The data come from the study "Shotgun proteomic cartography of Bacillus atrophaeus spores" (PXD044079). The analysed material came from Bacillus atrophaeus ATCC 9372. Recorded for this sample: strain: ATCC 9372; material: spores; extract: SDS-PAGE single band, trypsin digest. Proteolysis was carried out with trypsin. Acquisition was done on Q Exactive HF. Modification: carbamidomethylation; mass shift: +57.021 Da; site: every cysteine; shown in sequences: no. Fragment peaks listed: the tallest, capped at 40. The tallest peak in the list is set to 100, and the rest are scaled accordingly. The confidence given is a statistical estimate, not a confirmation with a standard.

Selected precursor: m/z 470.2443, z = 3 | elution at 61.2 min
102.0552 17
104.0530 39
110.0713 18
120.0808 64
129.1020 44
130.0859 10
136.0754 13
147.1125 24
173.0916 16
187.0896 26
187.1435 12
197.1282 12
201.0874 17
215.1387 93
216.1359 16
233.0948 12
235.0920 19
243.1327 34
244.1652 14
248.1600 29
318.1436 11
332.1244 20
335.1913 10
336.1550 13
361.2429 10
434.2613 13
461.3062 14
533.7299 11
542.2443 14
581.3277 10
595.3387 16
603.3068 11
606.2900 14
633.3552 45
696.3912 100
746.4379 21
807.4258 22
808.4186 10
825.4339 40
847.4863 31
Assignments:
633.36	y6
129.10	y1-H2O
104.05	imm M
847.49	y8
147.11	y1
746.44	y7
332.12	internal MEA
235.09	a2
102.06	imm E
461.31	y4
130.09	y1-NH3
Top hit: MMEAVTLGDVSKK
Confidence: 90%
Modified residues: none | Molecular formula: C59H105N15O20S2 | Error: +0.6 ppm | Bonds covered: 5 of 12 | Protein match: GerA germination receptor protein (BATR1942_14455, A0ABM5M118)